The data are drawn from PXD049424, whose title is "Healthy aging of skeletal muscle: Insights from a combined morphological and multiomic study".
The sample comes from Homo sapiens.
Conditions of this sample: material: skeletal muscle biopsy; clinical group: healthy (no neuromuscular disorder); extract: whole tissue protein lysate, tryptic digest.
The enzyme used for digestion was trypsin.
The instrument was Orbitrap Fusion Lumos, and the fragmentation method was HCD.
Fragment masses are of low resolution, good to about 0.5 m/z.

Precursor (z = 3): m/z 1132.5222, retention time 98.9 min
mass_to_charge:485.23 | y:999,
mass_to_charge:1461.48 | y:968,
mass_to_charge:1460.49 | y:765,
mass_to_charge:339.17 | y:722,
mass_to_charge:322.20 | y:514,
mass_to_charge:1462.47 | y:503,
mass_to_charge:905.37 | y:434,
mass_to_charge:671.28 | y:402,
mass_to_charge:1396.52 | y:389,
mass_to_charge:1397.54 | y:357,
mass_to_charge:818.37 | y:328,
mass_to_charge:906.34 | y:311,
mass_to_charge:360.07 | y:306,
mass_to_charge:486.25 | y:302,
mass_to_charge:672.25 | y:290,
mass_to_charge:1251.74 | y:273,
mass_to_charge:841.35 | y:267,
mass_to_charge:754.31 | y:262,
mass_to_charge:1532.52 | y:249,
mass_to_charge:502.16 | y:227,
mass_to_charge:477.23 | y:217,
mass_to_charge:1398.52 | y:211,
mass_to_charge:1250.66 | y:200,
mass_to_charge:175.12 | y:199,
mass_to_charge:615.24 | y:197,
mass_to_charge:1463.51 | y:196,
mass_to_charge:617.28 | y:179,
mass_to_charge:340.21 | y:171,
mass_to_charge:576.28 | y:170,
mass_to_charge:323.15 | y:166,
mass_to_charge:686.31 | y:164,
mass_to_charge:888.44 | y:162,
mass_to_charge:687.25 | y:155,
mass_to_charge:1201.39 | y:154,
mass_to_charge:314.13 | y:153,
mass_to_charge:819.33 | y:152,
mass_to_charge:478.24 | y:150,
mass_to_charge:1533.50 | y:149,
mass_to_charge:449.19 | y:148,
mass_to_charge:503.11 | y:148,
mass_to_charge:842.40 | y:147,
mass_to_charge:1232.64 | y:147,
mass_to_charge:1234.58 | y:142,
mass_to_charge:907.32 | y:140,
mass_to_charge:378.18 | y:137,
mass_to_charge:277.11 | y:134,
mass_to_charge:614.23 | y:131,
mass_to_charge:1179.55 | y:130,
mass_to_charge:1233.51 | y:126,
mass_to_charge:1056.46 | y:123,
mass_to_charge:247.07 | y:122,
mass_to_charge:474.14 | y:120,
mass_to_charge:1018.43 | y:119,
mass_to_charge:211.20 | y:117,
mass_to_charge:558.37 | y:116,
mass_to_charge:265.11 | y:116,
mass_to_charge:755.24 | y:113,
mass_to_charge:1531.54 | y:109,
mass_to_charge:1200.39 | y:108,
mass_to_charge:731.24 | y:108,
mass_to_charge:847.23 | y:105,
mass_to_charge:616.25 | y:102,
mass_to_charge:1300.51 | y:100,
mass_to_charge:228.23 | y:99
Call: YTIVVSATASDAAPLQYLAPYSGC[+47.9847]SM[+15.9949]GEYFR
Probability: 0.90
Monoisotopic mass: 3394.5374 Da; Precursor error: +2.2 ppm; Intensity explained: 44%; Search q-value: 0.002; Protein match: ATP synthase F(1) complex subunit alpha, mitochondrial (ATP5F1A, P25705); Position in protein: 271-301; Taxon: Homo sapiens; Neutral mass: 3394.545 Da; Residues whose order the peaks leave open: Y1-T2, S6-A12, P14-L18, P20-Y21, S22-G23
Annotated peaks: y(3) (485.23); y(12) (1460.49); y(2) (322.20); y(7) (905.37); y(5) (671.28); y(6) (818.37); y(7) M+1 (906.34); y(3) M+1 (486.25); b(4) (477.23); b(13) (1250.66); y(1) (175.12); b(5) (576.28); b(9)-18 (888.44); y(6) M+1 (819.33); b(13)-18 (1232.64); b(3) (378.18); y(4) (614.23); b(12) (1179.55); b(13)-18 M+1 (1233.51); y(8) (1056.46); b(2)-18 (247.07); b(5)-18 (558.37); b(2) (265.11); y(13) (1531.54); y(10) (1200.39); b(15)^2 or y(12)^2 (731.24)